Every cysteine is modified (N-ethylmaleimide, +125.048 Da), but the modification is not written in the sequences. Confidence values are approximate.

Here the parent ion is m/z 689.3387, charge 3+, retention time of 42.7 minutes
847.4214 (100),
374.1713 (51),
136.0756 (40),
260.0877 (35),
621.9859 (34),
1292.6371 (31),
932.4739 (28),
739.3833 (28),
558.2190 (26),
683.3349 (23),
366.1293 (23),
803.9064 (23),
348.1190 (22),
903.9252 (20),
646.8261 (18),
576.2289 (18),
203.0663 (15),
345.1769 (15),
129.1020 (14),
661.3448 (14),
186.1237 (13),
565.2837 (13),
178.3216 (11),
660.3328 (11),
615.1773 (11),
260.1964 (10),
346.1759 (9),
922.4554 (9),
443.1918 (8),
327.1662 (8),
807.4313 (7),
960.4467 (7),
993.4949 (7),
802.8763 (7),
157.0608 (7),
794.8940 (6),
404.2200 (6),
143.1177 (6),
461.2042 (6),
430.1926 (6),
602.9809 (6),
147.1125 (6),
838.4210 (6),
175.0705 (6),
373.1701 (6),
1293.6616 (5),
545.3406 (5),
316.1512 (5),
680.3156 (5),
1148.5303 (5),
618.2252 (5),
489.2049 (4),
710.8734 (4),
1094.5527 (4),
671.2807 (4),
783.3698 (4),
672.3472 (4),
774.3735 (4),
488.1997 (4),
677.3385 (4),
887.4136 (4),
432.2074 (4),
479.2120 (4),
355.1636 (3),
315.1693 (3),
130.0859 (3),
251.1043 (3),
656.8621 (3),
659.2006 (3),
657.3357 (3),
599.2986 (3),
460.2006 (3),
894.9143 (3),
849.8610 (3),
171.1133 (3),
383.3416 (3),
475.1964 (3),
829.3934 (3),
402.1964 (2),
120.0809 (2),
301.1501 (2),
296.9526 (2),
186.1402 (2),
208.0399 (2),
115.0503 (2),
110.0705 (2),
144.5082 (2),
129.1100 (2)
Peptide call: SDGLSEGKPTTADFDRELK
Probability correct: 0.99
Runners-up: none in contention
Molecular formula: C87H140N24O34 | Monoisotopic mass: 2064.9964 Da | Error: -1.0 ppm | Matched intensity: 55% | Backbone bonds with an ion: 14 of 18 | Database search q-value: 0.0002 | Source protein: Dihydroorotate dehydrogenase (quinone), mitochondrial (FGENESH: predicted gene_1.395, A0A0K3C4I5) | Residues: 545-563 | Order not fixed by the main ion series: S1-D2, P9-T10, F14-D15, R16-E17
Peak assignments: 120.0809 is immonium F, 129.1020 is y1-H2O, 130.0859 is y1-NH3, 143.1177 is GL-CO internal, 147.1125 is y1, 171.1133 is GL internal, 175.0705 is a2, 186.1237 is GK internal, 203.0663 is b2, 260.0877 is b3, 260.1964 is y2, 345.1769 is a4, 355.1636 is b4-H2O, 373.1701 is b4, 402.1964 is SEGK internal, 404.2200 is y6++, 432.2074 is a5, 460.2006 is b5, 545.3406 is y4, 602.9809 is y16+++, 621.9859 is y17+++, 646.8261 is y11++, 683.3349 is p-H2O+++, 710.8734 is y12++, 739.3833 is y13++, 794.8940 is y14-H2O++, 803.9064 is y14++, 807.4313 is y6, 838.4210 is y15-H2O++, 847.4214 is y15++, 894.9143 is b17-H2O++, 922.4554 is y7, 932.4739 is y17++, 960.4467 is b18++, 993.4949 is y8, 1094.5527 is y9, 1292.6371 is y11

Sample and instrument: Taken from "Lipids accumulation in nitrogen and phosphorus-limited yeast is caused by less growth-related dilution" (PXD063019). Species in the dataset: Yarrowia lipolytica and Rhodotorula toruloides. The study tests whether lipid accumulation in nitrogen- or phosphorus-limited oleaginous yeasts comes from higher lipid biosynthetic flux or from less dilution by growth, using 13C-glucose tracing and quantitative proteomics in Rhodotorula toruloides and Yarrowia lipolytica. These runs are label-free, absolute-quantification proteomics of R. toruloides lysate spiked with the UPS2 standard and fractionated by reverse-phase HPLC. The enzyme used for digestion was trypsin. How were the ions fragmented? By HCD.